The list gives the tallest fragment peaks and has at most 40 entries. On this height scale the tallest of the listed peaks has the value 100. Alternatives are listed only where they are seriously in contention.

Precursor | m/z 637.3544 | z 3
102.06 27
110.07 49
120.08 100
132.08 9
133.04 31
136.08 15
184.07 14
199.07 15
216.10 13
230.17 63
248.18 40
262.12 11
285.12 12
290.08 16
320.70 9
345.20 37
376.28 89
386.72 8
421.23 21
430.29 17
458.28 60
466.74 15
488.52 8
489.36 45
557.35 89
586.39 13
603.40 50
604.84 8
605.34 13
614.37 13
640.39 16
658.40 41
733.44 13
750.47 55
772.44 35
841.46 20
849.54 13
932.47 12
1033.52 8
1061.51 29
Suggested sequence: [+229.1629]-DIVTNC[+57.0215]EVFNLK[+229.1629]
Confidence: 0.99
Molecular formula: C79[13C]8H142N18[15N]2O25S | Precursor error: +1.5 ppm | Bonds covered: 11 of 11 | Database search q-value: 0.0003 | Precursor neutral mass: 1909.041 Da
Annotation:
* 376.28 = y1
* 489.36 = y2
* 603.40 = y3
* 750.47 = y4
* 849.54 = y5
* 345.20 = b1
* 458.28 = b2
* 557.35 = b3
* 658.40 = b4
* 772.44 = b5
* 932.47 = b6
* 1061.51 = b7
* 733.44 = y4-NH3
* 640.39 = b4-H2O
* 430.29 = a2
* 1033.52 = a7
* 216.10 = int. TN
* 262.12 = int. FN
* 290.08 = int. C[+57.0215]E
* 102.06 = imm. E
* 120.08 = imm. F
* 133.04 = imm. C(cam)
* 230.17 = whole tag

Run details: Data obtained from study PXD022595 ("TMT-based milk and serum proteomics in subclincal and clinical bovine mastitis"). Biological source: Bos taurus. Digestion enzyme: trypsin. The mass spectrometer was Q Exactive.